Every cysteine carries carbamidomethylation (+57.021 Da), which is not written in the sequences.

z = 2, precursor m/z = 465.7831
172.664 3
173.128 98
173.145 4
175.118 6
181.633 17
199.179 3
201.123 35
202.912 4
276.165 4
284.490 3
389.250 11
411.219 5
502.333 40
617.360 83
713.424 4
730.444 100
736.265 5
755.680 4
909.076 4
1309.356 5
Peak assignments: 173.128: a2 | 175.118: y1 | 201.123: b2 | 276.165: y2 | 389.250: y3 | 411.219: b4-H2O | 502.333: y4 | 617.360: y5 | 713.424: y6-NH3 | 730.444: y6
Shortlist: {"SLIDLLTR": "near certain, 99%"}
Calculated mass: 929.5546 Da | Share of listed intensity explained: 88% | Cleavages seen: 6 of 7 | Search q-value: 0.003 | From protein: Zinc-regulated transporter 3 (ZRT3, P34240) | Protein's organism: Saccharomyces cerevisiae | Neutral mass: 929.552 Da | Peptide ends: one end was not made by the enzyme

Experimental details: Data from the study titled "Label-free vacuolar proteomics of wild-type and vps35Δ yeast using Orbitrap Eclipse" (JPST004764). The analysed material came from Saccharomyces cerevisiae. The proteins were cleaved with trypsin. Mass spectrometer: Orbitrap Eclipse. Fragmentation method: HCD.